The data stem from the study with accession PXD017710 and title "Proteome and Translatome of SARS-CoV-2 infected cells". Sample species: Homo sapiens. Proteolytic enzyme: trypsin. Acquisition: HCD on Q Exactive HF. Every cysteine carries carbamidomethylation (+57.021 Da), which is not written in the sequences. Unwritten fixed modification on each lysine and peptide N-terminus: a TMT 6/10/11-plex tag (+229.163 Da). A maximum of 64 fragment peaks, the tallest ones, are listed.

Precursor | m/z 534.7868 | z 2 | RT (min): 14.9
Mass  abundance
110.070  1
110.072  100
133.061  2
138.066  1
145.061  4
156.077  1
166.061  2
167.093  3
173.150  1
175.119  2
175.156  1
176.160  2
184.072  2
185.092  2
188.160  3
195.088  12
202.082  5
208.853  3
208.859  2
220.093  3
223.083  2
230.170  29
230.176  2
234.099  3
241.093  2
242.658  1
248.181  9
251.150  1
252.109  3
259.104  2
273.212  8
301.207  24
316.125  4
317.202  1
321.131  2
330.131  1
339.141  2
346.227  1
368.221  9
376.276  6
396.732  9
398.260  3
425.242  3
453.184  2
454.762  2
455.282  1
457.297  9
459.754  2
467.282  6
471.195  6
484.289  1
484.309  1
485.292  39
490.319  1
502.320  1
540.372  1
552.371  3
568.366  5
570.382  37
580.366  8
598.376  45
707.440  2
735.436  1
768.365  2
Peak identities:
110.072 → Imm-H
133.061 → y2
145.061 → GS internal
167.093 → HG-CO internal
185.092 → PS internal
195.088 → HG internal
202.082 → y3-H2O
220.093 → y3
230.170 → intact tag
251.150 → IH internal
252.109 → HGG internal
259.104 → y4-H2O
273.212 → a1
301.207 → b1
316.125 → y5-H2O
339.141 → HGGS internal
368.221 → b5^2+
396.732 → b6^2+
398.260 → b2
425.242 → b7^2+
453.184 → y6-H2O
457.297 → a3
459.754 → b8-H2O^2+
467.282 → b3-H2O
471.195 → y6
485.292 → b3
570.382 → a4
580.366 → b4-H2O
598.376 → b4
707.440 → a5
735.436 → b5
768.365 → y9
Peptide: APSIHGGSGG (very high, 99%)
Modifications: only the fixed ones | Chemical formula: C42[13C]4H74N13[15N]O15 | Calculated mass: 1067.5563 Da | Precursor mass error: +2.6 ppm | Termini: one end was not made by the enzyme | Order taken from the database: none